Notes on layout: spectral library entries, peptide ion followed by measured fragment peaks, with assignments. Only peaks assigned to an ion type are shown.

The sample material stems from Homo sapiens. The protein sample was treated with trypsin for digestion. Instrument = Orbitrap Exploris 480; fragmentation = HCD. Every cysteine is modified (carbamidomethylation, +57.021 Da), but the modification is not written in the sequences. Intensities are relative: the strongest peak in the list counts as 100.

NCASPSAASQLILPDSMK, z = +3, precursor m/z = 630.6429
129.102 | 30 [y1-H2O]
147.112 | 19 [y1]
230.114 | 13 [internal SAA]
275.080 | 23 [b2]
300.115 | 12 [internal PDS]
433.150 | 12 [b4]
577.263 | 100 [y5]
599.221 | 13 [b6-H2O]
670.269 | 13 [b7-H2O]
688.264 | 36 [b7]
690.347 | 72 [y6]
759.307 | 21 [b8]
803.433 | 82 [y7]
916.507 | 36 [y8]
956.390 | 11 [b10-H2O]
974.381 | 15 [b10]
1027.537 | 10 [y9-NH3]
1044.562 | 12 [y9]
1087.487 | 15 [b11]
Probability correct: 99%

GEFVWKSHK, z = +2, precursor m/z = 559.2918
110.072 | 27 [immonium H]
120.081 | 100 [immonium F]
129.102 | 63 [y1-H2O]
130.086 | 25 [y1-NH3]
147.112 | 56 [y1]
159.076 | 29 [a2]
159.092 | 14 [immonium W]
187.072 | 40 [b2]
225.099 | 14 [internal SH]
284.173 | 15 [y2]
334.141 | 63 [b3]
353.198 | 18 [y3-H2O]
354.178 | 9 [y3-NH3]
371.205 | 34 [y3]
392.730 | 9 [y6++]
433.210 | 17 [b4]
466.259 | 51 [y7++]
499.299 | 27 [y4]
550.285 | 30 [parent-H2O++]
685.379 | 98 [y5]
766.442 | 12 [y6-H2O]
784.450 | 41 [y6]
931.517 | 35 [y7]
971.475 | 16 [b8]
Probability correct: 99%

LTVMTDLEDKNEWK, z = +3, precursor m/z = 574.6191
129.102 | 68 [y1-H2O]
147.112 | 22 [y1]
159.092 | 11 [immonium W]
187.144 | 63 [a2]
197.128 | 21 [b2-H2O]
215.139 | 45 [b2]
296.197 | 14 [b3-H2O]
333.193 | 26 [y2]
639.303 | 60 [y10++]
704.366 | 17 [y5]
704.824 | 100 [y11++]
754.356 | 81 [y12++]
804.881 | 48 [y13++]
819.400 | 20 [y6]
948.442 | 33 [y7]
1176.555 | 25 [y9]
1277.603 | 40 [y10]
1408.640 | 11 [y11]
Probability correct: 99%

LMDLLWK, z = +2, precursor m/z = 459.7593
129.102 | 36 [y1-H2O]
201.123 | 100 [internal DL-CO]
217.138 | 79 [a2]
229.119 | 30 [internal DL]
245.131 | 10 [b2]
333.193 | 47 [y2]
342.202 | 20 [internal DLL]
360.157 | 16 [b3]
446.274 | 14 [y3]
559.362 | 31 [y4]
674.388 | 85 [y5]
805.425 | 72 [y6]
Probability correct: 99%

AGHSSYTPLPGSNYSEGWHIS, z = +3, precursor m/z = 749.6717
110.071 | 23 [immonium H]
136.075 | 13 [immonium Y]
155.081 | 14 [internal PG]
183.148 | 13 [internal PL-CO]
211.144 | 6 [internal PL]
219.133 | 5 [y2]
242.112 | 11 [internal PGS]
251.150 | 8 [internal HI]
266.124 | 6 [b3]
343.646 | 7 [b7-H2O++]
353.154 | 11 [b4]
356.192 | 18 [y3]
381.165 | 6 [internal GWH]
392.173 | 29 [b8-H2O++]
401.178 | 35 [b8++]
422.173 | 5 [b5-H2O]
440.187 | 6 [b5]
519.218 | 11 [internal PGSNY]
585.240 | 11 [b6-H2O]
599.292 | 16 [y5]
603.250 | 17 [b6]
658.286 | 16 [y12-H2O++]
658.783 | 18 [y12-NH3++]
667.291 | 100 [y12++]
676.303 | 7 [a7]
686.287 | 53 [b7-H2O]
704.297 | 87 [b7]
710.324 | 13 [y6-H2O]
728.331 | 11 [y6]
772.355 | 7 [y14++]
783.339 | 7 [b8-H2O]
801.348 | 10 [b8]
815.365 | 40 [y7]
886.438 | 20 [a9]
896.422 | 20 [b9-H2O]
914.433 | 97 [b9]
1092.470 | 13 [y9]
1179.503 | 12 [y10]
1236.525 | 21 [y11]
1315.563 | 7 [y12-H2O]
1316.558 | 13 [y12-NH3]
1333.577 | 76 [y12]
Probability correct: 99%